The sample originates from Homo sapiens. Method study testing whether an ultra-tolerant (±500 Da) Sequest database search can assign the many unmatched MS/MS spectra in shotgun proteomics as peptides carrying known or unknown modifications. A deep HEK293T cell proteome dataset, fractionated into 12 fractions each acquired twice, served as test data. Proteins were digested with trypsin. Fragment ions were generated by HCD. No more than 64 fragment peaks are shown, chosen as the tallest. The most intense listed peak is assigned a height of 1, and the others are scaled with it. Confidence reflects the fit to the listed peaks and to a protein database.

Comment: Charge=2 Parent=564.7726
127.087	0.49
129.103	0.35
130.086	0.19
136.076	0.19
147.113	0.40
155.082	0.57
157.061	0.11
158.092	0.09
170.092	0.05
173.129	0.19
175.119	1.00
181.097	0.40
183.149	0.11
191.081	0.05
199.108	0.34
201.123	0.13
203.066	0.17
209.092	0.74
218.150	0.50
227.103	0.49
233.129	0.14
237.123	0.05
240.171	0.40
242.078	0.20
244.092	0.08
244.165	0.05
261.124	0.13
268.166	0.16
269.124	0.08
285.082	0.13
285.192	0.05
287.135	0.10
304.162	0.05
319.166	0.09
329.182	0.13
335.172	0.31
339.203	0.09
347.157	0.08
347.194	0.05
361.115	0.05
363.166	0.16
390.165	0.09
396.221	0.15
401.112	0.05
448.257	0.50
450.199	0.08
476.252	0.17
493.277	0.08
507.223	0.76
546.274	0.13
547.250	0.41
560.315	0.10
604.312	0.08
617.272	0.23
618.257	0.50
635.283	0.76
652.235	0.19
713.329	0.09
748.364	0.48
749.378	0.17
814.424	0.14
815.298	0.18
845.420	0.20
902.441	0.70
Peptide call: EPGPLQC(cam)EAK
Chance of being right: 99%
Other possibilities: none
Modifications: carbamidomethylation on C7 | Theoretical neutral mass: 1127.5281 Da | Mass error: +2.2 ppm | Backbone bonds with an ion: 8 of 9 | Organism: Homo sapiens
Fragment ions: {"147.113": "y1", "218.150": "y2", "347.194": "y3", "507.223": "y4", "635.283": "y5", "748.364": "y6", "845.420": "y7", "902.441": "y8", "227.103": "b2", "129.103": "y1-18", "130.086": "y1-17", "201.123": "y2-17", "329.182": "y3-18", "617.272": "y5-18", "618.257": "y5-17", "209.092": "b2-18", "363.166": "b4-18", "476.252": "b5-18", "604.312": "b6-18", "199.108": "a2", "127.087": "internal PG-28", "155.082": "internal PG", "268.166": "internal GPL", "339.203": "internal PLQ", "361.115": "internal C(cam)EA", "493.277": "internal PGPLQ"}